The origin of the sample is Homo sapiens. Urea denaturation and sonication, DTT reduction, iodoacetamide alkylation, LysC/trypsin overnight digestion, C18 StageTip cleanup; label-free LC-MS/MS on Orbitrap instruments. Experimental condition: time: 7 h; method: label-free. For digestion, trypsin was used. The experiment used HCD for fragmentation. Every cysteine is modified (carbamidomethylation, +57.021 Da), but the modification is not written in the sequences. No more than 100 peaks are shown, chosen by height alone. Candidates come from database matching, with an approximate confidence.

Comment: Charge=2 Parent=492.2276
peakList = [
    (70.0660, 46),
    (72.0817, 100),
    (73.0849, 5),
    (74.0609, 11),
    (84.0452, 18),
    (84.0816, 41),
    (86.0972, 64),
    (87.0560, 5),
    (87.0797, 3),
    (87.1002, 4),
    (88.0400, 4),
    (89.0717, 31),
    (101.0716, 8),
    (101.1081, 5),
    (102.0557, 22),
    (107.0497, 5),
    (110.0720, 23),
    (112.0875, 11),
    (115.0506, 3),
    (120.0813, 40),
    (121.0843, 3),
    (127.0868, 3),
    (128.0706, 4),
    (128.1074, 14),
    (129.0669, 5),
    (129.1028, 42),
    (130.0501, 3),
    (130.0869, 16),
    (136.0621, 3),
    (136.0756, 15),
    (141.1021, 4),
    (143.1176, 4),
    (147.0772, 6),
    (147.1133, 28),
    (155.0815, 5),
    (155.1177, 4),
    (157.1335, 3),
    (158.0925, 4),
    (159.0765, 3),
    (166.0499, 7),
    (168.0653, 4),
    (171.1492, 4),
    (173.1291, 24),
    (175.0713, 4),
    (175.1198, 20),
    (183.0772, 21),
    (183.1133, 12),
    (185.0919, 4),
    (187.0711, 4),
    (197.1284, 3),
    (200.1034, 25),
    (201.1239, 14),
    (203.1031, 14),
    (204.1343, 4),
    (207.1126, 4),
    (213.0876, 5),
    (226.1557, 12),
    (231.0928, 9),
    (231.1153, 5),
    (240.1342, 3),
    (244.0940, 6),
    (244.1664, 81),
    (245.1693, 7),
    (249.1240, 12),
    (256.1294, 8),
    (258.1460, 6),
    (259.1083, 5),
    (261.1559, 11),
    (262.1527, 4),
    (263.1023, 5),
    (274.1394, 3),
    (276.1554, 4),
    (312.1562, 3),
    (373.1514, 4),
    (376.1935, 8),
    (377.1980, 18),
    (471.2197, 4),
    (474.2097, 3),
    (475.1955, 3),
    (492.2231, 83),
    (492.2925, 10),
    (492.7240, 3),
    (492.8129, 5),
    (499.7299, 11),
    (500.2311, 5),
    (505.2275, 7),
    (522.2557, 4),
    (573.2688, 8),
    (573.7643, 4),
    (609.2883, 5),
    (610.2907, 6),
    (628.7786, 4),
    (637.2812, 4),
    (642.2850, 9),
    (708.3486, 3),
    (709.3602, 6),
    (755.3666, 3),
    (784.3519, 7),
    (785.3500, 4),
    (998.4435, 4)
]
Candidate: AQFDYDPK
Chance of being right: 0.98
Modifications: none
Molecular formula: C45H62N10O15
Precursor mass error: +1.1 ppm
Cleavages seen: 5 of 7
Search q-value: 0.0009
Source protein: 55 kDa erythrocyte membrane protein (MPP1, Q00013)
Species: Homo sapiens
Observed mass: 982.441 Da
Labelled peaks:
- 70.0660: imm(P)
- 84.0452: imm(Q-NH3)
- 84.0816: imm(K-NH3)
- 88.0400: imm(D)
- 101.0716: imm(Q)
- 101.1081: imm(K)
- 120.0813: imm(F)
- 121.0843: imm(F) M+1
- 129.1028: y1-H2O
- 130.0869: y1-NH3
- 136.0756: imm(Y)
- 147.1133: y1
- 183.0772: b2-NH3
- 200.1034: b2
- 226.1557: y2-H2O
- 244.1664: y2
- 245.1693: y2 M+1
- 505.2275: y4-NH3
- 522.2557: y4
- 637.2812: y5
- 784.3519: y6
- 785.3500: y6 M+1